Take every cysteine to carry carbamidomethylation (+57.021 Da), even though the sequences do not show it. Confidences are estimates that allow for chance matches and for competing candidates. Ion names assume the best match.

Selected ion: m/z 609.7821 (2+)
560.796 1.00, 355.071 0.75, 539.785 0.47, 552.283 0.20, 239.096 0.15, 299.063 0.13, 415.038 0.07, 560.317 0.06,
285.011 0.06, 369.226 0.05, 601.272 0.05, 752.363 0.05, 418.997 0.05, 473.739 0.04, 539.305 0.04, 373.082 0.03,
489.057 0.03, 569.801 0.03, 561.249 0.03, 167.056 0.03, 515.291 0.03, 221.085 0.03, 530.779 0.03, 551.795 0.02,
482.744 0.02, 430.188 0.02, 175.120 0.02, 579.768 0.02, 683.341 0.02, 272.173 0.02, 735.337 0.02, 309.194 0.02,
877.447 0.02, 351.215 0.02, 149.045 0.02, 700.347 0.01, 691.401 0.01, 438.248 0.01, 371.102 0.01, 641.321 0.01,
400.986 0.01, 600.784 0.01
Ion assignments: 175.12 -> y1, 272.17 -> y2, 683.34 -> b5, 438.25 -> y4-H3PO4, 482.74 -> y8-H3PO4^2+, 473.74 -> b8-H3PO4^2+, 560.80 -> parent-H3PO4^2+, 600.78 -> parent-H2O^2+, 601.27 -> parent-NH3^2+
Top hit: RHKTCPS(ph)PR
Match confidence: medium
Alternative assignments: RHKTCS(ph)PPR, very low
The peaks leave doubt about the order of one residue pair.
Observed mass: 1217.550 Da

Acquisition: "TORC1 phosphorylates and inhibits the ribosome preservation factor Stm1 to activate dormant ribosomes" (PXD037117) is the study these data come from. The study covers Saccharomyces cerevisiae and Homo sapiens. Experimental condition: extract: phosphopeptides (Fe(III)-IMAC enrichment). Data were collected on Orbitrap Fusion Lumos.